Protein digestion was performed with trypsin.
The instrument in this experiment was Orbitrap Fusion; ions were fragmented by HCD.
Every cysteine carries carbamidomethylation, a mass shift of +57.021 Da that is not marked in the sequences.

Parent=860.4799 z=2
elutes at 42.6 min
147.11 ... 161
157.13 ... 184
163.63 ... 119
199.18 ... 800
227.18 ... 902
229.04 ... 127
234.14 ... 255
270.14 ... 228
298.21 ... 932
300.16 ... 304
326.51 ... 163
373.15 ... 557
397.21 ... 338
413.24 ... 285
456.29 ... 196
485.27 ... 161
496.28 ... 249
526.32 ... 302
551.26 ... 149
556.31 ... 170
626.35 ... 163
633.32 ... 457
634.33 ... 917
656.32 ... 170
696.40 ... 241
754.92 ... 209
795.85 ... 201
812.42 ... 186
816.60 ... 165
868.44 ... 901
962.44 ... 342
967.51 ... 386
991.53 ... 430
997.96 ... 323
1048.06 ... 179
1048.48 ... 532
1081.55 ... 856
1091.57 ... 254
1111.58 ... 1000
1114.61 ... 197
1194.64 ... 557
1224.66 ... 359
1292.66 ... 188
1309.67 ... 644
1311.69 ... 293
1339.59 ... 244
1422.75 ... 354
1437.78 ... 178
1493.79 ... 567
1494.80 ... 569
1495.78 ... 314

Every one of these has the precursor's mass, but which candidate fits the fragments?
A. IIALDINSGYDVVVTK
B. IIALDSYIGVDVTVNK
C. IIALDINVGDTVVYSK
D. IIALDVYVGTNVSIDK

Answer: C

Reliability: confident, 99%
Fragment assignments:
m/z 298.21: b3
m/z 227.18: b2
m/z 868.44: y8
m/z 1081.55: y10
m/z 199.18: a2
m/z 1309.67: y12
m/z 1494.80: y14 isotope
m/z 1493.79: y14
m/z 1194.64: y11
m/z 967.51: y9
m/z 1422.75: y13
m/z 397.21: y3
m/z 300.16: internal-ALD
m/z 526.32: b5
m/z 413.24: internal-IALD
m/z 234.14: y2
m/z 496.28: y4
m/z 696.40: y6
m/z 147.11: y1